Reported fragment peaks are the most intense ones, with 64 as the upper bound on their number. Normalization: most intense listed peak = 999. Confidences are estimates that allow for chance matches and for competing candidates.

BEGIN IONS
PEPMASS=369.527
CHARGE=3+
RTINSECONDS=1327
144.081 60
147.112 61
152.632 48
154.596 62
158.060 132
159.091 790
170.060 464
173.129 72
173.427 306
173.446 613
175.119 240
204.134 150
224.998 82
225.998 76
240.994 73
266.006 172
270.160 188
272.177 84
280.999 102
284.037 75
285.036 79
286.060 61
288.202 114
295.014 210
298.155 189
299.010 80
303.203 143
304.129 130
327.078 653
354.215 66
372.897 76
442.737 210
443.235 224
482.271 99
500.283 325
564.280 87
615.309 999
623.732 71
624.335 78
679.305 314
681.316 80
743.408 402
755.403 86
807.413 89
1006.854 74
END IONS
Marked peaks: 159.091 (immonium W), 175.119 (y1), 272.177 (a2), 288.202 (y2), 500.283 (y4-CH4SO), 564.280 (y4), 615.309 (y5-CH4SO), 679.305 (y5), 743.408 (y6-CH4SO)
Sequence: LWKDEM(ox)IR
Reliability: firm
Competing matches: none found
PTMs: oxidation on M6
Chemical formula: C49H79N13O14S
Monoisotopic mass: 1105.5590 Da
Bond coverage: 4 of 7
Protein: 2-hydroxyacyl-CoA dehydratase (CD630_17490, Q186V7)
Position in protein: 138-145
Protein's organism: Clostridioides difficile
Measured neutral mass: 1105.559 Da

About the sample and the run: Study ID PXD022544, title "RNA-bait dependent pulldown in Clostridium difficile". Organism: Clostridioides difficile 630. Sample details: strain: 630; material: cell lysate; extract: RNA-bait pull-down eluate (streptavidin beads). The sample was digested using trypsin. Recorded with HCD fragmentation (instrument: Orbitrap Fusion).